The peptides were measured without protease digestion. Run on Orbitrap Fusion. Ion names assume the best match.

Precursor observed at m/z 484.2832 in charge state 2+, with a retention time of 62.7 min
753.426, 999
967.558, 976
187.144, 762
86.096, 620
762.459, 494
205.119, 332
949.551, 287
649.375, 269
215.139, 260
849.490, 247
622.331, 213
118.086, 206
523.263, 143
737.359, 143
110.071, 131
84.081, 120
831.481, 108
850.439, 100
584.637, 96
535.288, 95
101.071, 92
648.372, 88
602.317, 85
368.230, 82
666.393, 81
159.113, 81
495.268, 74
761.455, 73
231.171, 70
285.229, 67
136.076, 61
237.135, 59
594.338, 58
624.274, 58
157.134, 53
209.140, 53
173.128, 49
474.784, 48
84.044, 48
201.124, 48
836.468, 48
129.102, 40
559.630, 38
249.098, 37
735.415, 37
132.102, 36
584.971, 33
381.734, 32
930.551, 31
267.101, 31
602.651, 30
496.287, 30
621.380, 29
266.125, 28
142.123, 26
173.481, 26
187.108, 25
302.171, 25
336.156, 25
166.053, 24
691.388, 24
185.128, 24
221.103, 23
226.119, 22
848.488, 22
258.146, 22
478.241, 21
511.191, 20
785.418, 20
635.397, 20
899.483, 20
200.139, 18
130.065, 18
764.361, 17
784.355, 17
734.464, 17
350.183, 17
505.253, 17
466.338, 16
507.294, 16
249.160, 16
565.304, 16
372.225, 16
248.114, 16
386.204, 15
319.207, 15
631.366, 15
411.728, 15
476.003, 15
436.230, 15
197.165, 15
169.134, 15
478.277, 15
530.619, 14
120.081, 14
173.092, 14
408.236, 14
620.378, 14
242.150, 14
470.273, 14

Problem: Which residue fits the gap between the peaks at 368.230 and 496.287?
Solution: For a gap of 128.057, the match is glutamine (Q), with residue mass 128.059.

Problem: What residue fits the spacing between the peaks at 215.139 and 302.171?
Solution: The difference is 87.032, which corresponds to serine (S), residue mass 87.032.

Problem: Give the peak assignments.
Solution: 132.102 y1 +L, 231.171 y2 +V, 368.230 y3 +H, 496.287 y4 +Q, 666.393 y6 +GL, 753.426 y7 +S, 215.139 b2 +TL, 302.171 b3 +S, 836.468 b8, 478.277 y4-H2O, 735.415 y7-H2O, 849.490 y8-NH3, 187.144 a2, 967.558 parent, 173.128 LS-CO internal, 201.124 LS internal, 209.140 HV-CO internal, 237.135 HV internal, 242.150 LQ internal, 258.146 LSG internal, 266.125 QH internal, 386.204 SGLQ internal, 436.230 GLQH internal, 84.044 Q-NH3 immonium, 86.096 L/I immonium, 101.071 Q immonium, 110.071 H immonium

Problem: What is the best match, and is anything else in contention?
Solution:
* TLSGLQHVL, high
Probably co-isolated: KATAYILSV/2 at m/z 483.29, with 118.086 y1, 200.139 b2, 205.119 y2, 372.225 b4, 535.288 b5, 648.372 b6, 761.455 b7, 848.488 b8